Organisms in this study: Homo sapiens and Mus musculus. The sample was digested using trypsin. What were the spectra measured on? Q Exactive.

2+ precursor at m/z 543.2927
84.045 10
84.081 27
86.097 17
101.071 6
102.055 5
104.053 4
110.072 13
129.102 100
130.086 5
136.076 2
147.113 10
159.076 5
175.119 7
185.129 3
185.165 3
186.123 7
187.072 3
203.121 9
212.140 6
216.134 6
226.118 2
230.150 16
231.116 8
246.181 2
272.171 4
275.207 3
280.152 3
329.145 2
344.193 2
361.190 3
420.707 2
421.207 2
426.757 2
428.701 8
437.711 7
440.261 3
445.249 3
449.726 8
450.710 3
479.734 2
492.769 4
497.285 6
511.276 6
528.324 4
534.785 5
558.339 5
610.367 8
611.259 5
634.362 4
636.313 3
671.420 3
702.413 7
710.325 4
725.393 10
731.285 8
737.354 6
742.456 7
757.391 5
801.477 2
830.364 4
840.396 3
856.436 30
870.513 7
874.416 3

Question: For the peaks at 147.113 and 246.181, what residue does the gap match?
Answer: The residue mass of valine (V) is 99.068, which matches the gap of 99.068.

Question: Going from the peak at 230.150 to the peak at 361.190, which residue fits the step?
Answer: Subtraction gives 131.040, which matches the residue mass of methionine (M) (131.040).

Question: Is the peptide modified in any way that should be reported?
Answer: None to report.

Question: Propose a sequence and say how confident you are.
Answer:
* TKMDLGGHVK (secure, 99%)

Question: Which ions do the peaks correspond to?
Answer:
  129.102 y1-H2O
  856.436 y8
  84.081 immonium K-NH3
  86.097 immonium L/I
  230.150 b2
  110.072 immonium H
  725.393 y7
  147.113 y1
  610.367 y6
  497.285 y5
  212.140 b2-H2O
  130.086 y1-NH3
  534.785 prec-NH3^2
  492.769 y9^2
  104.053 immonium M
  361.190 b3
  840.396 b8
  440.261 y4
  246.181 y2
  421.207 b8^2 isotope
  420.707 b8^2

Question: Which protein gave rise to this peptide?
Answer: ERBB receptor feedback inhibitor 1 (ERRFI1, Q9UJM3, Homo sapiens), residues 443 to 452.

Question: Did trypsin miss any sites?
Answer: Yes, 1: after K2.

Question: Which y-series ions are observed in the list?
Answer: y1, y2, y4, y5, y6, y7, y8 and y9.